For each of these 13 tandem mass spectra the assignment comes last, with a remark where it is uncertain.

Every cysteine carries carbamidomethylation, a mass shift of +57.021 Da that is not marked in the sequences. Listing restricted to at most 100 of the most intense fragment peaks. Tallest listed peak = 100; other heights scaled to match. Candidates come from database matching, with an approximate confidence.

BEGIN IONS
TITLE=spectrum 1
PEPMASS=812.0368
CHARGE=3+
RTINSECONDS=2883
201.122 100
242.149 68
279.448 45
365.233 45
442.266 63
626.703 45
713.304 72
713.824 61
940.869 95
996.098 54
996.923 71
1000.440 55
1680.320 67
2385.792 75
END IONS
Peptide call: SLLQICM[Oxidation]FPVDNHLCGDENR
Conf.: 0.60
Annotation: 201.122 = b2 | 442.266 = b4 | 713.304 = y12++ | 996.923 = y16++ | 1000.440 = y8

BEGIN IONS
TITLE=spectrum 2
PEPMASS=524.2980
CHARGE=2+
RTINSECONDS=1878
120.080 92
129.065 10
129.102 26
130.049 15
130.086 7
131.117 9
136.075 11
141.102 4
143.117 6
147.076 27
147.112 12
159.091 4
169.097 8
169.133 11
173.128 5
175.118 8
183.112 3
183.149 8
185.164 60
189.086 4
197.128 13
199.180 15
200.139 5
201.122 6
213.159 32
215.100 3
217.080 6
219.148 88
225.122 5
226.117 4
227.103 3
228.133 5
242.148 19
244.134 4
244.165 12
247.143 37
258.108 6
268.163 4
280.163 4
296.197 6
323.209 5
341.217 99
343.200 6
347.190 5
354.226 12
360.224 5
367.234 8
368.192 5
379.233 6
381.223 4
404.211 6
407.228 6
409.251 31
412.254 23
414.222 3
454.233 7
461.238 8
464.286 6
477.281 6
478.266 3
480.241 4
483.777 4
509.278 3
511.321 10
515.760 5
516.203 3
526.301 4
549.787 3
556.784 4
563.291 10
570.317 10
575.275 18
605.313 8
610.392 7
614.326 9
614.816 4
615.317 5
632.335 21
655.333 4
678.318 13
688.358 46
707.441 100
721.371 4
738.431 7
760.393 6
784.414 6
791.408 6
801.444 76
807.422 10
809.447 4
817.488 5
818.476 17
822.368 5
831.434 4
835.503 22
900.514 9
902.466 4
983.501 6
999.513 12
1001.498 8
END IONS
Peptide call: FVIINNAEK
Conf.: 0.90
Elemental formula: C48H78N12O14 | Protein: MUTator (mut-15, Q22061)
Annotation: 120.080 = imm. F | 129.102 = y1-H2O | 130.086 = y1-NH3 | 147.112 = y1 | 219.148 = a2 | 247.143 = b2 | 341.217 = IIN internal | 347.190 = y3 | 360.224 = b3 | 461.238 = y4 | 570.317 = b5-NH3 | 575.275 = y5 | 688.358 = y6 | 784.414 = y7-NH3 | 801.444 = y7 | 900.514 = y8

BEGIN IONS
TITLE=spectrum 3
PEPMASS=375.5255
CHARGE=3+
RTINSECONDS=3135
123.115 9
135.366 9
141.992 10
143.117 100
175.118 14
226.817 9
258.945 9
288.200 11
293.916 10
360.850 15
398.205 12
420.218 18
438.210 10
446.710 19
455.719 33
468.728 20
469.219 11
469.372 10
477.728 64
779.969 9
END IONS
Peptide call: unassigned

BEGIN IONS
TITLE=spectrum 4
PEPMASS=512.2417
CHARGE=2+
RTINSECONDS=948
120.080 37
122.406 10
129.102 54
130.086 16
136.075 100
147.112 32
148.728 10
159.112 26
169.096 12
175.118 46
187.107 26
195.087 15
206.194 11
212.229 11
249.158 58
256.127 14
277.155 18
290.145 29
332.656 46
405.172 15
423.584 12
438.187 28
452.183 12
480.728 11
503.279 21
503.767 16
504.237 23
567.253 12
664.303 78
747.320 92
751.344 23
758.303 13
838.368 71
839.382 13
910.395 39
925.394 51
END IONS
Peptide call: IYNEVDDR
Conf.: 0.95
Elemental formula: C43H66N12O17 | Protein: Pre-mRNA-processing factor 6 (prp-6, Q9GRZ2)
Annotation: 136.075 = imm. Y | 175.118 = y1 | 249.158 = a2 | 277.155 = b2 | 290.145 = y2 | 405.172 = y3 | 504.237 = y4 | 747.320 = y6 | 910.395 = y7

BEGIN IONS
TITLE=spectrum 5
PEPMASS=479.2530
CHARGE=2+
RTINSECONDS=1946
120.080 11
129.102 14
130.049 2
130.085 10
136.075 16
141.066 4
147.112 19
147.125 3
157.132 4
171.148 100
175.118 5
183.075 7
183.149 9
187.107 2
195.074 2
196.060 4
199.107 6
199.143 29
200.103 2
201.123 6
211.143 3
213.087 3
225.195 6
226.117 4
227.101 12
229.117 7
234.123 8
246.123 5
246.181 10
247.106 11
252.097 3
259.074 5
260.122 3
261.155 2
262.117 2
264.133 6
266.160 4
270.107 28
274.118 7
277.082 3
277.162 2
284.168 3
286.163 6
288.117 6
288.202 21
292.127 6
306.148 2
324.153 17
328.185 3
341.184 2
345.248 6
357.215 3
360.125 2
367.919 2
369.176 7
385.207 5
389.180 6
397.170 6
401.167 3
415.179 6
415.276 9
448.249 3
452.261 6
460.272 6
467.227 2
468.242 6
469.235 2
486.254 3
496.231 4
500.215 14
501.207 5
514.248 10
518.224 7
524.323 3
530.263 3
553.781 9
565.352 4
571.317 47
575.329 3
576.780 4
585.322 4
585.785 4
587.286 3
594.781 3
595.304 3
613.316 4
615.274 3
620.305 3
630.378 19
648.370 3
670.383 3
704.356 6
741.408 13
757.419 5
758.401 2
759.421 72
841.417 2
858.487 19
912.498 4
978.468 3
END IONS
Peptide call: [Acetyl]-SASVPADLR
Conf.: 0.80
Annotation: 130.049 = b1 | 175.118 = y1 | 183.075 = b2-H2O | 260.122 = a3 | 270.107 = b3-H2O | 286.163 = y5++ | 288.117 = b3 | 288.202 = y2 | 369.176 = b4-H2O | 571.317 = y5 | 670.383 = y6 | 757.419 = y7

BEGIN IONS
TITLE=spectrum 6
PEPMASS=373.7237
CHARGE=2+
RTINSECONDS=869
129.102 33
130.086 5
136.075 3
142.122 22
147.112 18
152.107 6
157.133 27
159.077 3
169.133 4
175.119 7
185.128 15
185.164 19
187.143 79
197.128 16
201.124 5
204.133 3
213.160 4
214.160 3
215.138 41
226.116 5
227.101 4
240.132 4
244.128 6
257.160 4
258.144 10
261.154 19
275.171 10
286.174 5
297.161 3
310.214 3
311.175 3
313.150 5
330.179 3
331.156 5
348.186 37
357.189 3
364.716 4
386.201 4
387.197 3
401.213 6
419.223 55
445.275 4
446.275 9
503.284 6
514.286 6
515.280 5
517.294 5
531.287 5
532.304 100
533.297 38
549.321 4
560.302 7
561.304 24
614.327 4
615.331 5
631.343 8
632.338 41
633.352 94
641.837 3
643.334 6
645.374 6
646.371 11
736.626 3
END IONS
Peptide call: ITLASNK
Conf.: 0.98
Elemental formula: C32H59N9O11 | Protein: Acidic leucine-rich nuclear phosphoprotein 32-related protein 1 (F33H2.3, O62220)
Annotation: 129.102 = y1-H2O | 130.086 = y1-NH3 | 147.112 = y1 | 157.133 = LA-CO internal | 159.077 = AS internal | 185.128 = LA internal | 187.143 = a2 | 197.128 = b2-H2O | 215.138 = b2 | 244.128 = y2-NH3 | 258.144 = y5-NH3++ | 261.154 = y2 | 286.174 = TLA internal | 310.214 = b3-H2O | 330.179 = y3-H2O | 331.156 = y3-NH3 | 348.186 = y3 | 364.716 = precursor-H2O++ | 386.201 = LASN internal | 401.213 = y4-H2O | 419.223 = y4 | 515.280 = y5-NH3 | 532.304 = y5 | 633.352 = y6

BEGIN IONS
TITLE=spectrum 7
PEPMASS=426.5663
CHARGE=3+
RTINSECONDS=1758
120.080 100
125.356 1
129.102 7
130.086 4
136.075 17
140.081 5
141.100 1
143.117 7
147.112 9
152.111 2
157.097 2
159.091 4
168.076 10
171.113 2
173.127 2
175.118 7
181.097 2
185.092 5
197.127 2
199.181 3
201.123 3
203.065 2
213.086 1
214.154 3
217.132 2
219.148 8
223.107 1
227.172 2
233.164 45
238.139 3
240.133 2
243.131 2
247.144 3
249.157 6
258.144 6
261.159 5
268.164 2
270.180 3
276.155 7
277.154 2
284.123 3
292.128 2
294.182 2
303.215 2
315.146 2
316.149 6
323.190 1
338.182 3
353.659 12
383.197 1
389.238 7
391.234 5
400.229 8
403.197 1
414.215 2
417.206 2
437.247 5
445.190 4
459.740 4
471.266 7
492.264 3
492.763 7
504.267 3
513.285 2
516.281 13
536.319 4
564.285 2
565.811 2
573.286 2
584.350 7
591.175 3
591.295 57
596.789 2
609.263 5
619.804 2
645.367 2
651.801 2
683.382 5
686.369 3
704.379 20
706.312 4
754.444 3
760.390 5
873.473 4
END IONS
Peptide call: LYQIDLNDRK
Conf.: 0.60
Annotation: 129.102 = y1-H2O | 130.086 = y1-NH3 | 136.075 = imm. Y | 147.112 = y1 | 152.111 = y2++ | 249.157 = a2 | 277.154 = b2 | 303.215 = y2 | 323.190 = y5++ | 400.229 = y3-H2O | 437.247 = y7++ | 492.264 = y8-H2O++ | 492.763 = y8-NH3++ | 645.367 = y5 | 760.390 = y6 | 873.473 = y7

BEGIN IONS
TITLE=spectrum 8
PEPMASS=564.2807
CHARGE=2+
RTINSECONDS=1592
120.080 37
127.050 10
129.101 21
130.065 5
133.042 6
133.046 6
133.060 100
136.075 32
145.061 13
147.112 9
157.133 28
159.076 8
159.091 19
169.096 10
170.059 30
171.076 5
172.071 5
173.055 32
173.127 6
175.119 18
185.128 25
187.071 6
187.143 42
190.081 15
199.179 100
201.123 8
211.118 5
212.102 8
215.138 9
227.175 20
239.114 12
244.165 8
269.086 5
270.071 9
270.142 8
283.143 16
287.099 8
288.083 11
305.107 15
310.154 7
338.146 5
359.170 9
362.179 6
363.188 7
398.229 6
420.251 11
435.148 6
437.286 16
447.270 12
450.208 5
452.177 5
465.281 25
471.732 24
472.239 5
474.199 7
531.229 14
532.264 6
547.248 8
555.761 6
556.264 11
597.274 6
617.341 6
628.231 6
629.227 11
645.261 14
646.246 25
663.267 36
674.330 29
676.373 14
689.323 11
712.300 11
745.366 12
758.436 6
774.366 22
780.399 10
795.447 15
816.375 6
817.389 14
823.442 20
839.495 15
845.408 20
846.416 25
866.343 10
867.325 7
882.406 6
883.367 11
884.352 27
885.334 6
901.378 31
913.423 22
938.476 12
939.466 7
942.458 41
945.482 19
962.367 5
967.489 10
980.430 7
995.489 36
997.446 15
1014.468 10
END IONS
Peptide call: unidentified

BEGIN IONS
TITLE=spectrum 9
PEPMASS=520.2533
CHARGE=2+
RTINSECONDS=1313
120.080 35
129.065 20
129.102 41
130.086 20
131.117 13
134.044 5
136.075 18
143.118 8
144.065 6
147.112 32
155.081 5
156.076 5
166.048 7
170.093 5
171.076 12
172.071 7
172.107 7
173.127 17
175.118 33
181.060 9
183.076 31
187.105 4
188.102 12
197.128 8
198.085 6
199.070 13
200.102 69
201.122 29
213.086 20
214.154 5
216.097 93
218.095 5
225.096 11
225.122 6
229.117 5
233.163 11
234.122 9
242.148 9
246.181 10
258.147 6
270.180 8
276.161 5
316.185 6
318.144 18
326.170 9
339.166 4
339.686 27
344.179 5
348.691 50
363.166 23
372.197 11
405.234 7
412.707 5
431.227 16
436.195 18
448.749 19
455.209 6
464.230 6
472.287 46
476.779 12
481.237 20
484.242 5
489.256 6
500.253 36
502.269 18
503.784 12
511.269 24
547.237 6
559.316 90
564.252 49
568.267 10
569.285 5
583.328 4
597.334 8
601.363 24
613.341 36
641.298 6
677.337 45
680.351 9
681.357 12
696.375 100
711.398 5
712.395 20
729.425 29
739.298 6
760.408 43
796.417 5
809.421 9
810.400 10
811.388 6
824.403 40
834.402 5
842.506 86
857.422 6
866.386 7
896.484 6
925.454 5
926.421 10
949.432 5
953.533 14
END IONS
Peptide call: TNFLQNM[Oxidation]R
Conf.: 0.80
Annotation: 120.080 = imm. F | 175.118 = y1 | 188.102 = a2 | 198.085 = b2-H2O | 199.070 = b2-NH3 | 216.097 = b2 | 363.166 = b3 | 372.197 = y3-CH4SO | 412.707 = y6++ | 436.195 = y3 | 500.253 = y4-CH4SO | 564.252 = y4 | 613.341 = y5-CH4SO | 677.337 = y5 | 760.408 = y6-CH4SO | 824.403 = y6

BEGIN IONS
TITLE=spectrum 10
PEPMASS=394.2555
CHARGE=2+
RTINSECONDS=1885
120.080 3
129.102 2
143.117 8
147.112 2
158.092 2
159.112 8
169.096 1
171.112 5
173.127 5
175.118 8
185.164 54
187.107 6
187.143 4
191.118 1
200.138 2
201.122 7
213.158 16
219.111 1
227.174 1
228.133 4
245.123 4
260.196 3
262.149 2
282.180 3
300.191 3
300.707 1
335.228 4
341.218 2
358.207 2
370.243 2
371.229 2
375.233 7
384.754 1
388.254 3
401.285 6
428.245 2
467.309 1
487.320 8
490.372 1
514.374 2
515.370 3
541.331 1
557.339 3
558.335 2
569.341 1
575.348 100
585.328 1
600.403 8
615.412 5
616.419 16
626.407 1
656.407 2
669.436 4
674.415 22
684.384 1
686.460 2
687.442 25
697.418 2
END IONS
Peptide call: IVSLISR
Conf.: 0.90
Elemental formula: C35H66N10O10 | Protein: Nuclear RNAi defective-3 protein (nrde-3, Q21691)
Annotation: 158.092 = y1-NH3 | 159.112 = VS-CO internal | 169.096 = VS-H2O internal | 173.127 = SL-CO internal | 175.118 = y1 | 185.164 = a2 | 187.107 = VS internal | 201.122 = SL internal | 213.158 = b2 | 227.174 = LI internal | 245.123 = y2-NH3 | 262.149 = y2 | 282.180 = b3-H2O | 300.191 = b3 | 358.207 = y3-NH3 | 375.233 = y3 | 557.339 = y5-H2O | 575.348 = y5 | 656.407 = y6-H2O | 674.415 = y6

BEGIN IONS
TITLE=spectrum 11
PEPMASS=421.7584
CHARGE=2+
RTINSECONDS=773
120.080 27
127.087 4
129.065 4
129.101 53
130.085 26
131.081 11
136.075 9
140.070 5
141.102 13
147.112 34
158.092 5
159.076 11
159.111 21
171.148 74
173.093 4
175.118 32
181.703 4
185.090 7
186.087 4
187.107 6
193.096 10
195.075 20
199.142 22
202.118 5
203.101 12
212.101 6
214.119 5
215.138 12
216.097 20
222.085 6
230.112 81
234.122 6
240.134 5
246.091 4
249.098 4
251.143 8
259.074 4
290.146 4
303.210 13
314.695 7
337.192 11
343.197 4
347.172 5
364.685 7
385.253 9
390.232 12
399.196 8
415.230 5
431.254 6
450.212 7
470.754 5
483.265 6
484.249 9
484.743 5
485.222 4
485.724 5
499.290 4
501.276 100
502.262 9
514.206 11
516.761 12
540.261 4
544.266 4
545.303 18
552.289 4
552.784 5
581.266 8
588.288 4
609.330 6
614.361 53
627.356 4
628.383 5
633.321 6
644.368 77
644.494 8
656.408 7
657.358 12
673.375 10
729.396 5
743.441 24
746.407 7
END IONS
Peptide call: VVVNQGVK
Conf.: 0.85
Elemental formula: C37H67N11O11 | Protein: Suppressor of presenilin protein 4 (spr-4, O17582)
Annotation: 129.101 = y1-H2O | 130.085 = y1-NH3 | 147.112 = y1 | 171.148 = a2 | 199.142 = b2 | 399.196 = VNQG internal | 431.254 = y4 | 545.303 = y5 | 627.356 = y6-NH3 | 644.368 = y6 | 743.441 = y7

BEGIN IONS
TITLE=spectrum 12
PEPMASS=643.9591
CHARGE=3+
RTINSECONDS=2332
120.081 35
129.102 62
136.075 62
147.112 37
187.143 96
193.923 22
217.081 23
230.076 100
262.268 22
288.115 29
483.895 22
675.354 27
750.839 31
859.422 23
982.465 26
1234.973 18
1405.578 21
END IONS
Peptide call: no peptide assigned

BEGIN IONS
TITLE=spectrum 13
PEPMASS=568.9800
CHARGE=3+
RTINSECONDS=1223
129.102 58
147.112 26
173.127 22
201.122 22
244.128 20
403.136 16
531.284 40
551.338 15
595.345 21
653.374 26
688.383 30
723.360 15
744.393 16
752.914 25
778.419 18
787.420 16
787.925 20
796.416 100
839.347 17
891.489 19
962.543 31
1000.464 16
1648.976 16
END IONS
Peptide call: ISEADKVAIRPTYNK
Conf.: 0.99
Elemental formula: C75H125N21O24 | Protein: Uncharacterized protein C06E1.9 (C06E1.9, P34304)
Annotation: 129.102 = y1-H2O | 147.112 = y1 | 173.127 = a2 | 201.122 = b2 | 244.128 = y2-NH3 | 531.284 = y14+++ | 595.345 = y10++ | 688.383 = y12++ | 744.393 = y13-NH3++ | 752.914 = y13++ | 778.419 = y6 | 787.420 = y14-H2O++ | 787.925 = y14-NH3++ | 796.416 = y14++ | 891.489 = y7 | 962.543 = y8

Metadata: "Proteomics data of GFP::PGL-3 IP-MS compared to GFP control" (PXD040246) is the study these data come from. Organism: Caenorhabditis elegans. The enzyme used for digestion was trypsin. How were the spectra acquired? On Orbitrap Exploris 480, using HCD.